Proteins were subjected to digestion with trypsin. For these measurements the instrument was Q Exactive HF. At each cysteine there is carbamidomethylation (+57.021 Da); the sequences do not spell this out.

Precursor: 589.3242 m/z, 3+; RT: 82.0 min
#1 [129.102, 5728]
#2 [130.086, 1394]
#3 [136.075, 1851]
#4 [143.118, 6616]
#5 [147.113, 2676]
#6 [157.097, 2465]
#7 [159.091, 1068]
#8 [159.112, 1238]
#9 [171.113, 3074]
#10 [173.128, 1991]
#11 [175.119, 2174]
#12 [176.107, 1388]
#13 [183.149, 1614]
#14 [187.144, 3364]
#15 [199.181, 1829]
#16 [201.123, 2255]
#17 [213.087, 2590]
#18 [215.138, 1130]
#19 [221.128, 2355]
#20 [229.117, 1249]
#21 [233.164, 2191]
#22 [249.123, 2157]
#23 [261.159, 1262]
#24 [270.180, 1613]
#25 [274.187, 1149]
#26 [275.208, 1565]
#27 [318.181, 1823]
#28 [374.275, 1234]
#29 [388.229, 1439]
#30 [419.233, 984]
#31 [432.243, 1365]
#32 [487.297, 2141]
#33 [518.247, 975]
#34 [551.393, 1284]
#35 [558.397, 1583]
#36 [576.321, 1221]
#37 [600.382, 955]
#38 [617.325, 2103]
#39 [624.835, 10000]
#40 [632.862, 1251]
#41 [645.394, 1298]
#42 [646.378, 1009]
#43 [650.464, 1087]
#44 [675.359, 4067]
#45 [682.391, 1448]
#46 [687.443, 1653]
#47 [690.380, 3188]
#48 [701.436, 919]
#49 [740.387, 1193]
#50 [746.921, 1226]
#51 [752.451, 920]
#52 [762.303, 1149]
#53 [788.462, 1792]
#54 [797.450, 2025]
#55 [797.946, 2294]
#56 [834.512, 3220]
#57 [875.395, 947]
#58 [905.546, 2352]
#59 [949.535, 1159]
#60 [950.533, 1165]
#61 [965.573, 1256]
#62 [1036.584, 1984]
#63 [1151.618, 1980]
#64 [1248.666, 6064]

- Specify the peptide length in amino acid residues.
  Residues: 16.

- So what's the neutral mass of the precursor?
  1764.951 Da, from (m/z − 1.00728) × 3.

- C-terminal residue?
  Lysine, symbol K.

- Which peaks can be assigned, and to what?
  147.113 y1, 275.208 y2, 374.275 y3, 558.397 y5, 687.443 y6, 834.512 y7, 905.546 y8, 1036.584 y9, 1151.618 y10, 1248.666 y11, 624.835 y11++, 675.359 y12++, 157.097 b2, 270.180 b3, 130.086 y1-NH3, 740.387 y13-NH3++, 129.102 a2, 318.181 int GLF

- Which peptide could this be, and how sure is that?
  VGLFTPDMAFEAIVKK
Match confidence: 99%

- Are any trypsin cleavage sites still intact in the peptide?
  Missed sites: 1, after K15.

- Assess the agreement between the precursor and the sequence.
  That is an error of +1.3 ppm, since the calculated m/z is 589.3234.

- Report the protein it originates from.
  Dynamin (A0A7M7Q164), residues 402 to 417; it is shared, with other genes numbering 13.